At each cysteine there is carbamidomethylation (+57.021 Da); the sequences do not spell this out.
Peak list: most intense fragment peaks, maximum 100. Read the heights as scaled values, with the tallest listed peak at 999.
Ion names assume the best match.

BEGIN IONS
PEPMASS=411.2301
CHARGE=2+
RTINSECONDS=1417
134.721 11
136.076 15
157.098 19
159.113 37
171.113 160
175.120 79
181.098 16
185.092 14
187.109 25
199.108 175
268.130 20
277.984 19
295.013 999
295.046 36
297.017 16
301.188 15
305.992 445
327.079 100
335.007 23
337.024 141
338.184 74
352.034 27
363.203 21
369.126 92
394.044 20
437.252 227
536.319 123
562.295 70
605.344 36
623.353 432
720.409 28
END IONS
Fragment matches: 623.353 y5 | 437.252 y3 | 199.108 b2 | 171.113 a2 | 536.319 y4 | 175.120 y1 | 338.184 y2 | 605.344 y5-H2O | 720.409 y6 | 268.130 b3-H2O | 181.098 b2-H2O | 136.076 immonium Y
Peptide call: TPSVVYR
Match probability: 0.99
Chemical formula: C37H60N10O11
Precursor error: +1.6 ppm
Explained intensity: 39%
Source protein: HEAT repeat-containing protein 5A (HEATR5A, Q86XA9)
Neutral mass: 820.446 Da
Residues the ladder does not order: none

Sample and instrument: Material from Homo sapiens was analysed. The digesting enzyme was trypsin. Fragmentation was done with HCD.